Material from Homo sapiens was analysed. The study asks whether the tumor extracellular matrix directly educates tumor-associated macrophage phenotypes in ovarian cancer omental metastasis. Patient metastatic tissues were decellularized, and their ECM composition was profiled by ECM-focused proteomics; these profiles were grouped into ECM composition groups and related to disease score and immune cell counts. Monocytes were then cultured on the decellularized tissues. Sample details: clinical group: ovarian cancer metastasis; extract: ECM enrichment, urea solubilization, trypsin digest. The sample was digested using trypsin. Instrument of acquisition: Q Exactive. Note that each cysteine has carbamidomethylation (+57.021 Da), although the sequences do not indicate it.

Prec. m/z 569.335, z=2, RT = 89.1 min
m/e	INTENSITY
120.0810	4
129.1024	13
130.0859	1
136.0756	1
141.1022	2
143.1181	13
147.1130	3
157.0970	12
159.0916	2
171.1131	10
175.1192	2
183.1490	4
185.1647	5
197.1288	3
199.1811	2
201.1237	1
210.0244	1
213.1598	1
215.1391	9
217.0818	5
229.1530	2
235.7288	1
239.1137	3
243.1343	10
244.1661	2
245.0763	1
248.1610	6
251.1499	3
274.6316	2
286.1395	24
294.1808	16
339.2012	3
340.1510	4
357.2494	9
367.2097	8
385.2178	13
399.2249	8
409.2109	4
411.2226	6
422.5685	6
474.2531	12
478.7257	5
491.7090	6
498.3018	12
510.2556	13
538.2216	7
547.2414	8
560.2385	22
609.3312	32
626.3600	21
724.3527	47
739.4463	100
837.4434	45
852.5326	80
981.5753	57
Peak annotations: 147.11 y1 +K, 248.16 y2 +T, 385.22 y3 +H, 498.30 y4 +I, 626.36 y5 +Q, 739.45 y6 +L, 852.53 y7 +I, 981.58 y8 +E, 157.10 b1 +[Carbamyl]-L, 286.14 b2 +E, 399.22 b3 +I, 130.09 y1-NH3, 367.21 y3-H2O, 609.33 y5-NH3, 129.10 a1, 215.14 int(EI-CO), 239.11 int(HT), 243.13 int(EI), 251.15 int(IH)
Ranked matches:
- [Carbamyl]-LEILQIHTK - 85%
Modifications: carbamylation on the N-terminus; Calculated mass: 1136.6554 Da; Explained intensity: 60%; Backbone bonds with an ion: 8 of 8; Protein: Transitional endoplasmic reticulum ATPase (VCP, P55072); Protein positions: 378-386; Observed mass: 1136.655 Da; Residues the ladder does not order: none